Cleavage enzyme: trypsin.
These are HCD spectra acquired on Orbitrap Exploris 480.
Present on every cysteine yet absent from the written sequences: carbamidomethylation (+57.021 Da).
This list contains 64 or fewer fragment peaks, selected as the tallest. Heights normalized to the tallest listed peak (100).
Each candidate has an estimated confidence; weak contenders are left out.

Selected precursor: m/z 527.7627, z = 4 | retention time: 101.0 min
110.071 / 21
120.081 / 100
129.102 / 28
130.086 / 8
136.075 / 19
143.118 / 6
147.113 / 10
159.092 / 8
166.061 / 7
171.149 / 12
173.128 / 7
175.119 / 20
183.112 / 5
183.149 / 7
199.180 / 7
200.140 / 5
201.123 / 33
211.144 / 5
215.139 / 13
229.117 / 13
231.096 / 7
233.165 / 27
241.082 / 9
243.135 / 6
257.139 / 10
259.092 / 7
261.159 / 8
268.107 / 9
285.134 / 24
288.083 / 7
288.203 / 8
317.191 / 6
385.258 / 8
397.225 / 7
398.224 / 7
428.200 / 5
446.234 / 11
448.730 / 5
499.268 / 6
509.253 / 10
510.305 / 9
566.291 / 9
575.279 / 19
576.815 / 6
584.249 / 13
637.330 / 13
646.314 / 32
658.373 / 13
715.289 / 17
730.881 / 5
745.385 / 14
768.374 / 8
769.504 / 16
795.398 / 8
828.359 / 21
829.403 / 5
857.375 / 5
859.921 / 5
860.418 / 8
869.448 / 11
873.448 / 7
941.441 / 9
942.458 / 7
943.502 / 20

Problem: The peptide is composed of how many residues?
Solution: Length: 18 residues.

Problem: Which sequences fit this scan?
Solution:
1. FLEEEAEKMKQVAEEAAR [99%]

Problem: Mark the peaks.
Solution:
y1	175.119
y3	317.191
y4	446.234
y5	575.279
y6	646.314
y7	745.385
y8	873.448
y13^2	730.881
y14^2	795.398
y15^2	859.921
b2	261.159
a2	233.165
immonium F	120.081
y15^2+i	860.418

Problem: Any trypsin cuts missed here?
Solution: It contains 2, located after K8 and K10.